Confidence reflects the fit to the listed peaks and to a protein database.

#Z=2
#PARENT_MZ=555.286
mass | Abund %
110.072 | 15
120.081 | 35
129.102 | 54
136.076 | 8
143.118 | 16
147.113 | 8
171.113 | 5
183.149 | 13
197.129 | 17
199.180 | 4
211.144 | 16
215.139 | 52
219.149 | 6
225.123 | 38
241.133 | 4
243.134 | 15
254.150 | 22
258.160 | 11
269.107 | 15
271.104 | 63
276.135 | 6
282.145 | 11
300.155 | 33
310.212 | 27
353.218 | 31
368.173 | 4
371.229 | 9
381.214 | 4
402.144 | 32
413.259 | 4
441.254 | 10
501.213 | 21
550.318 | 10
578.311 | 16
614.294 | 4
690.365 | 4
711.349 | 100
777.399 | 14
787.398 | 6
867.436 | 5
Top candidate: ELGVPIVMHD
Match probability: 0.99
Molecular formula: C49H80N12O15S
Calculated monoisotopic mass: 1108.5587 Da
Share of listed intensity explained: 72%
Bonds covered: 7 of 9
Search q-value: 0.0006
Stretches of unproven order: E1-L2, H9-D10
What each peak is: 271.104 (y2), 402.144 (y3), 501.213 (y4), 614.294 (y5), 711.349 (y6), 867.436 (y8), 243.134 (b2), 300.155 (b3), 225.123 (b2-H2O), 282.145 (b3-H2O), 381.214 (b4-H2O), 215.139 (a2), 143.118 (internal-LG-CO), 171.113 (internal-LG), 183.149 (internal-PI-CO), 197.129 (internal-VP), 211.144 (internal-PI), 254.150 (internal-GVP), 269.107 (internal-MH), 310.212 (internal-VPI), 368.173 (internal-VMH), 441.254 (internal-PIVM), 578.311 (internal-PIVMH), 110.072 (imm(H))

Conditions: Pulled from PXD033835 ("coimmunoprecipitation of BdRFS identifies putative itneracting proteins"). The sample was sourced from Brachypodium distachyon. Co-IP eluates run briefly on 12.5% SDS-PAGE, excised as single band, reduced, alkylated, in-gel trypsin digested; nanoLC on C18 PepMap 25 cm, 30 min gradient; Q Exactive HF-X top-15 DDA with HCD. The sample: material: leaf; health: healthy; extract: co-immunoprecipitation eluate, in-gel trypsin digest. Peptides were generated by digestion with trypsin. Fragments with a clear isotope pattern were recalculated as singly charged ions.